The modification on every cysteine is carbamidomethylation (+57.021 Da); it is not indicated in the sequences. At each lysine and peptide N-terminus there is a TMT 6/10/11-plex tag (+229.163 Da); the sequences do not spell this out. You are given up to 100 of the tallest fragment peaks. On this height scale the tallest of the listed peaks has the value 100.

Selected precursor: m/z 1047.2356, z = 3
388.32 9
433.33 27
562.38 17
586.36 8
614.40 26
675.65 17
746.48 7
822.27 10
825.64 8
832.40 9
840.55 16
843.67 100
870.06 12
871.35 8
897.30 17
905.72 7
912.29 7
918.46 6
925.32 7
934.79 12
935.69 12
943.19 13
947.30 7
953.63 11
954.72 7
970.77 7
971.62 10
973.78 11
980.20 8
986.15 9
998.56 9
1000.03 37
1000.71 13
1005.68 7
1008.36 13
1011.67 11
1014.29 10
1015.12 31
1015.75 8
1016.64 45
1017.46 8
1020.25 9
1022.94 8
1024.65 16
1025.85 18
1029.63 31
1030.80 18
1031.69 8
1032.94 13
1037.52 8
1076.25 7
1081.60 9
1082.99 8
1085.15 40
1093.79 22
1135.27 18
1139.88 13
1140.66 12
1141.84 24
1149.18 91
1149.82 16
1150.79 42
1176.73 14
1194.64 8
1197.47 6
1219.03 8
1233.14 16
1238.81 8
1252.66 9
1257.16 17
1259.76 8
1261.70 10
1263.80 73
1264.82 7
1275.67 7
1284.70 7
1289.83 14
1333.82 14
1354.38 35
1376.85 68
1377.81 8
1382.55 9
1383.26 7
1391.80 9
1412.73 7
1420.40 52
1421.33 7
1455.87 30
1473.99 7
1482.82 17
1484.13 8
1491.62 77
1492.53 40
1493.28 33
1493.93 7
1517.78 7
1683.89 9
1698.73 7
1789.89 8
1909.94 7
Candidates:
  ASPEPELQLRPYQMEVAQPALEGK [0.99]
Formula: C134[13C]8H229N33[15N]2O42S
Monoisotopic mass: 3138.6789 Da
Backbone bonds with an ion: 16 of 23
Protein's organism: Homo sapiens
Observed mass: 3138.685 Da
Order not fixed by the main ion series: P3-E4, P5-E6, P11-Q13, M14-E15, V16-A17, G23-K24
Peak labels:
- y2, 433.33
- y3, 562.38
- y4, 675.65
- y5, 746.48
- y6, 843.67
- y7, 971.62
- y9, 1141.84
- y14, 1789.89
- y15 2+, 973.78
- y18 2+, 1150.79
- y20 2+, 1263.80
- y22 2+, 1376.85
- y22 3+, 918.46
- y23 2+, 1420.40
- y23 3+, 947.30
- b2, 388.32
- b4, 614.40
- b6, 840.55
- b7, 953.63
- b8, 1081.60
- b9, 1194.64
- b13 2+, 870.06
- b15 2+, 1000.03
- b17 2+, 1085.15
- b18 2+, 1149.18
- b20 2+, 1233.14
- b21 2+, 1289.83
- b22 2+, 1354.38
- y6-H2O, 825.64
- y8-H2O, 1024.65
- b9-H2O, 1176.73
- b10-NH3, 1333.82
- b17-H2O 2+, 1076.25
- b14 2+ or b7-H2O, 935.69

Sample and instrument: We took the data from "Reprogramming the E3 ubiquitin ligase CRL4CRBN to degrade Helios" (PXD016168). The sample originates from Homo sapiens. Experimental condition: run type: fraction series; strain: Jurkat; material: cells; health: T-cell acute lymphoblastic leukemia cell line; time: 4 hours; tmt channels: vehicle (DMSO) x3, ALV1 1 µM, ALV2 1 µM; fraction: 16. Digestion enzyme: trypsin. Instrument: Orbitrap Fusion Lumos; fragmentation: CID. Fragments were measured at unit resolution, so match them within 0.5 m/z.